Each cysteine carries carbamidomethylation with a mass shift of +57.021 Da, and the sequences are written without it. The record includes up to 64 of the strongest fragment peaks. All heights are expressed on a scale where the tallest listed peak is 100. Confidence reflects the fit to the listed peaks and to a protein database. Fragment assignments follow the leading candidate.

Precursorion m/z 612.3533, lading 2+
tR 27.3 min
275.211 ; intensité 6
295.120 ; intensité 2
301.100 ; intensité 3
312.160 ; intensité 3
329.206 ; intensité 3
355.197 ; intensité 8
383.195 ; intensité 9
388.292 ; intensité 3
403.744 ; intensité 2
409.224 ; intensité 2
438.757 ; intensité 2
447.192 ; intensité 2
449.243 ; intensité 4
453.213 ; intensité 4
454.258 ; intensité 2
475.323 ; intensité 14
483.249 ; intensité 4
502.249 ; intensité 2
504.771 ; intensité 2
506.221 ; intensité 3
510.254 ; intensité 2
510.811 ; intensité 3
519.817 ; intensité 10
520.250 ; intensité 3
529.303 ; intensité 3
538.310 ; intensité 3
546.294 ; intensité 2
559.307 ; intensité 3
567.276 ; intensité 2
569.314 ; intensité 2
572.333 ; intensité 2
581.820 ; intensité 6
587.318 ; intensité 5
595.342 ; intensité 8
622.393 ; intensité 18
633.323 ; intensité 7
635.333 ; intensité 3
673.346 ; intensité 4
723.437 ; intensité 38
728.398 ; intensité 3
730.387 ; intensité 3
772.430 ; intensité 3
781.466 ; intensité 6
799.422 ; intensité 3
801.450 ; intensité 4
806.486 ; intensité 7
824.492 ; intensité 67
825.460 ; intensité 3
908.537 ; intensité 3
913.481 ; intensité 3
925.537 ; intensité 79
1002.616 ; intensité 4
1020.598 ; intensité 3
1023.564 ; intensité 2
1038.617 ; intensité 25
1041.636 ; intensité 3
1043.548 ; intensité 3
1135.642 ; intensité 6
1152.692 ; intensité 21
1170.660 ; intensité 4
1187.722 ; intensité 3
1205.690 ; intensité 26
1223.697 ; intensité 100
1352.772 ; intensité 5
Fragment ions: precursor (1223.70); y8 (925.54); y7 (824.49); y6 (723.44); y9 (1038.62); y5 (622.39); y4 (475.32); y9²⁺ (519.82); b4-NH3 (383.20); y7-H2O (806.49); y2 (275.21); y10-NH3 (1135.64); TFSI internal (449.24); b5-H2O (483.25); y9-H2O²⁺ (510.81); y3 (388.29); y9-H2O (1020.60); y8-H2O²⁺ (454.26); y7-H2O²⁺ (403.74)
Candidates: {"ANLTTTFSIKK": "99%"}
Chemical formula: C55H94N14O17 | Intensity explained: 67% | Cleavages seen: 8 of 10 | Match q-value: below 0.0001 | Organism: Flavobacterium johnsoniae | Observed mass: 1222.692 Da | Stretches of unproven order: A1-N2

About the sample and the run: Sample origin: Flavobacterium johnsoniae. The proteins were cleaved with trypsin. Instrument = timsTOF Pro.